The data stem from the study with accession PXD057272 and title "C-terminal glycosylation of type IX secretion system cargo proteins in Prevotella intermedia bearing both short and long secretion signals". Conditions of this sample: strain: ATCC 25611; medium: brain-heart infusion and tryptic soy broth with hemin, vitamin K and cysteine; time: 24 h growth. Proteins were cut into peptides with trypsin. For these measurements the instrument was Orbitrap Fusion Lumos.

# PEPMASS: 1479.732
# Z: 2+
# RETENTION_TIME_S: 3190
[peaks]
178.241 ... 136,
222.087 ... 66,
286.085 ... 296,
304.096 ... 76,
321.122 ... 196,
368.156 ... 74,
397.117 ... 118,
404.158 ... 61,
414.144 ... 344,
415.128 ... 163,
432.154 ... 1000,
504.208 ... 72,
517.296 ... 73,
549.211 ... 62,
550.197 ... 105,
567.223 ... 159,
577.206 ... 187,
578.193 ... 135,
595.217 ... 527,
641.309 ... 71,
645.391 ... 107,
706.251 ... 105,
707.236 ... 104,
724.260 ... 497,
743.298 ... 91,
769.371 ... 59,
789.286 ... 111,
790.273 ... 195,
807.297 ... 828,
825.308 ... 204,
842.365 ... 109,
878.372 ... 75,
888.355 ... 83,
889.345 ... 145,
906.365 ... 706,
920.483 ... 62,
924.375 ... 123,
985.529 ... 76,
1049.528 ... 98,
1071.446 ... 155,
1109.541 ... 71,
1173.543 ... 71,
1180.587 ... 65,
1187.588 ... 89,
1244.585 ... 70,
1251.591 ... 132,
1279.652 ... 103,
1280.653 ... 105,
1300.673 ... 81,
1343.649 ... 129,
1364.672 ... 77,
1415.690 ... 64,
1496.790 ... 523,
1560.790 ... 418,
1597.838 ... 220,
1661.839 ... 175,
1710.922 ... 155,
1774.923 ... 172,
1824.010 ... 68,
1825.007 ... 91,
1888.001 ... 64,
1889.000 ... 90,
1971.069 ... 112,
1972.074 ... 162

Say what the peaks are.
b2-H2O 286.09
b2 304.10
b3-CH4SO 368.16
a3 404.16
b3-H2O 414.14
b3-NH3 415.13
b3 432.15
y5 517.30
a4 567.22
b4-H2O 577.21
b4-NH3 578.19
b4 595.22
internal-PVLSDE 641.31
y6 645.39
b5-H2O 706.25
b5-NH3 707.24
b5 724.26
b6-H2O 807.30
b6 825.31
b7-H2O 906.37
y8 920.48
b7 924.38
y9-CH4SO 985.53
y9 1049.53
b8 1071.45
y11-CH4SO 1187.59
y11 1251.59
y12-CH4SO 1300.67
y12 1364.67
y14-CH4SO 1496.79
y14 1560.79
y15-CH4SO 1597.84
y15 1661.84
y16-CH4SO 1710.92
y16 1774.92
y17-CH4SO 1824.01
y17-CH4SO iso1 1825.01
y17 1888.00
y17 iso1 1889.00
y18-CH4SO 1971.07
y18-CH4SO iso1 1972.07

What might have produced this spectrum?
[Acetyl]-M[Oxidation]NQYETVFILTPVLSDEQM[Oxidation]KEAVAK - near certain, 99%